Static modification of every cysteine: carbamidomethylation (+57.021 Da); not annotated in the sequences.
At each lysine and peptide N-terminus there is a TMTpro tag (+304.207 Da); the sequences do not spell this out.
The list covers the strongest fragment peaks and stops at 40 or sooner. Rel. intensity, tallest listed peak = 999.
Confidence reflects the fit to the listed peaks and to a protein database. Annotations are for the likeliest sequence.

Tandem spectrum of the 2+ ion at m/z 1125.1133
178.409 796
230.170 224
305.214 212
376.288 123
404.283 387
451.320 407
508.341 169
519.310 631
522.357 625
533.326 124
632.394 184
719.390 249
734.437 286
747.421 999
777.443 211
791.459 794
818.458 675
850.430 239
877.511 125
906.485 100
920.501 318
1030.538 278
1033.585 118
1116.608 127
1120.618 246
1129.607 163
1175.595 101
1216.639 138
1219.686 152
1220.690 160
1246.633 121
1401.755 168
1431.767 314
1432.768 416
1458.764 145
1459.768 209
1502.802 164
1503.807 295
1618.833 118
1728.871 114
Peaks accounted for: 747.421: b4+; 791.459: y5+; 818.458: b5+; 519.310: b2+; 522.357: y2+; 1432.768: y11+ isotope; 451.320: y1+; 404.283: b1+; 920.501: y6+; 1431.767: y11+; 1503.807: y12+ isotope; 734.437: y4+; 1030.538: b7+; 1120.618: y8+; 305.214: whole tag; 1459.768: b11+ isotope; 632.394: b3+; 1502.802: y12+; 1129.607: b8+; 1220.690: y9+ isotope; 1219.686: y9+; 1458.764: b11+; 1216.639: b9+; 1116.608: p-NH3++; 376.288: a1+; 1033.585: y7+
Sequences that fit:
  VDIDAPDVSIEGPDAK (0.99)
Modifications: only the fixed ones
Elemental formula: C86[13C]14H163N19[15N]4O34
Theoretical neutral mass: 2248.2084 Da
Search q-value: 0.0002
Source protein: Neuroblast differentiation-associated protein AHNAK (AHNAK, Q09666)
Species: Homo sapiens
Measured neutral mass: 2248.212 Da

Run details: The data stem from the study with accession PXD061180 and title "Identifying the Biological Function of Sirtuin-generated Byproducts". Taxon: Homo sapiens. The digestion used trypsin. Fragmentation by HCD; spectra measured on Orbitrap Fusion Lumos.